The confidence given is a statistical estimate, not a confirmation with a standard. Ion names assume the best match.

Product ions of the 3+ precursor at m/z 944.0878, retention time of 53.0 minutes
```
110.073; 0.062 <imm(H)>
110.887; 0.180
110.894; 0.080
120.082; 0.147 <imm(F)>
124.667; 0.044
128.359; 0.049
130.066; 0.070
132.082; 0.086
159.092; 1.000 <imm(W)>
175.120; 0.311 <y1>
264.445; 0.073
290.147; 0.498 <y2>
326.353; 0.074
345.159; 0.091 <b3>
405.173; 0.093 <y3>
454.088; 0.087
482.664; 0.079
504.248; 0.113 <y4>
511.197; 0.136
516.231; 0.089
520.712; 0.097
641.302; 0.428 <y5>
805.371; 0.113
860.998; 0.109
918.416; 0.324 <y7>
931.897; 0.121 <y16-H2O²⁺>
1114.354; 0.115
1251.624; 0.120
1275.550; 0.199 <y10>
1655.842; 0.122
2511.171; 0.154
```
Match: SAWSNLSGFSSSASWEEVNYHVDDR, 90%
Molecular formula: C123H172N34O44; Monoisotopic mass: 2829.2267 Da; Error: +5.3 ppm; Explained intensity: 64%; Cleavages seen: 8 of 24; Protein match: Alpha-protein kinase 1 (ALPK1, Q96QP1); Location: 581-605; Measured neutral mass: 2829.242 Da; Residues whose order the peaks leave open: S1-W3, S4-W15, E16-V18, N19-Y20

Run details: Source organism: Homo sapiens. Fragmentation was done with HCD.